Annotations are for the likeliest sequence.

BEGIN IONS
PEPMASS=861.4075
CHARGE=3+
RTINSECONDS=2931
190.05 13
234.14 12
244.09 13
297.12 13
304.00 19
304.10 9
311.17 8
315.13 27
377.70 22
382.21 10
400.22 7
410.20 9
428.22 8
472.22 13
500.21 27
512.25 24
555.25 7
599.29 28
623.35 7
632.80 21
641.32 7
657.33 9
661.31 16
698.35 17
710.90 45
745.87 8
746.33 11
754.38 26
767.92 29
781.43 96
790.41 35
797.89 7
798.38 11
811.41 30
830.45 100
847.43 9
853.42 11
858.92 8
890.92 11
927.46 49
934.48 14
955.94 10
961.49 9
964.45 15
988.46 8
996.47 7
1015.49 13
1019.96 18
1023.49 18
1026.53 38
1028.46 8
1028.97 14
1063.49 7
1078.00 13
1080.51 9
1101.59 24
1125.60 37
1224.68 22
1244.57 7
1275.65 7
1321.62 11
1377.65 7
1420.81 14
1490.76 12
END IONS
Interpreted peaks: 797.89 -> y15++, 890.92 -> y17++ +AD, 964.45 -> y18++ +M[+15.9949], 1028.46 -> y19++ +Q, 1078.00 -> y20++ +V, 244.09 -> b2 +EN, 315.13 -> b3 +A, 428.22 -> b4 +L, 988.46 -> b9, 858.92 -> y17-CH4SO++, 955.94 -> y18-NH3++, 996.47 -> y19-CH4SO++, 1019.96 -> y19-NH3++, 297.12 -> b3-H2O, 410.20 -> b4-H2O, 400.22 -> a4, 798.38 -> y15++ isotope
Suggested sequence: ENALVQM[+15.9949]ADGSQAQLAM[+15.9949]SHLNGHK
Match confidence: 90%
Competing matches: -
Mods: oxidation on M7 and oxidation on M17; Calculated monoisotopic mass: 2581.2013 Da; Error: -0.3 ppm; Share of listed intensity explained: 16%; Bond coverage: 7 of 23; From protein: Polypyrimidine tract-binding protein 1 (PTBP1, Q8WN55); Taxon: Bos taurus; Measured neutral mass: 2581.201 Da

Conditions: Source organism: Bos taurus. The sample: material: testes parenchyma. Peptides were generated by digestion with trypsin. Acquisition: HCD on Q Exactive.